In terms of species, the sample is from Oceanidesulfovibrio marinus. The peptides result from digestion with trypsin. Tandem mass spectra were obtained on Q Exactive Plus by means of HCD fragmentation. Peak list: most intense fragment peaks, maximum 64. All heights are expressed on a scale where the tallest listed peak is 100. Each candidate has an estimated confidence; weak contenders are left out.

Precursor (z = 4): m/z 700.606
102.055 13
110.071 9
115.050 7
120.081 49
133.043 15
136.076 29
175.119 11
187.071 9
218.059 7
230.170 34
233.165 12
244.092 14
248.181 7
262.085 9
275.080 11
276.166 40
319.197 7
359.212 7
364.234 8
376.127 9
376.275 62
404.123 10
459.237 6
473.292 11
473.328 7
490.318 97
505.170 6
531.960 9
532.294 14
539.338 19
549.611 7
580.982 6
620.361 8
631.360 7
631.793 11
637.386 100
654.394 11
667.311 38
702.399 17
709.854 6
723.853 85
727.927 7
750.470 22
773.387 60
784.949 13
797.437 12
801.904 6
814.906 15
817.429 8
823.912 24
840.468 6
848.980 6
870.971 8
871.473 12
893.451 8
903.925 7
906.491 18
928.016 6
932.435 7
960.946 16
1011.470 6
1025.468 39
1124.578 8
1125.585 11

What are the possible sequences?
* [TMT6plex]-NDRPNFC[Carbamidomethyl]EALVTC[Carbamidomethyl]GGELFNK[TMT6plex] - 0.99

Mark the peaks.
102.06 is imm. E; 115.05 is int GG; 120.08 is imm. F; 133.04 is imm. C(cam); 187.07 is int GE; 218.06 is int C[Carbamidomethyl]G; 230.17 is whole tag; 244.09 is int GGE; 262.09 is int TC[Carbamidomethyl]; 275.08 is int C[Carbamidomethyl]GG; 319.20 is y3++; 376.13 is int TC[Carbamidomethyl]GG; 376.28 is y1; 404.12 is int C[Carbamidomethyl]GGE; 459.24 is b2; 473.29 is y2-NH3; 490.32 is y2; 620.36 is y3-NH3; 631.79 is b8++; 637.39 is y3; 667.31 is b9++; 723.85 is b10++; 750.47 is y4; 773.39 is b11++; 814.91 is b12-H2O++; 823.91 is b12++; 903.93 is b13++; 932.44 is b14++; 960.95 is b15++; 1025.47 is b16++

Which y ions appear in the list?
y1, y2, y3 and y4.

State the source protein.
2-oxoacid ferredoxin oxidoreductase (DQK91_21480, A0A6P1ZBS4), residues 248 to 267 (other genes whose proteins hold it: 1).

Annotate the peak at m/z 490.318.
At m/z 490.318 the ion is y2, which denotes the last 2 residues (NK), charge 1+.

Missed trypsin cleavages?
No site was missed.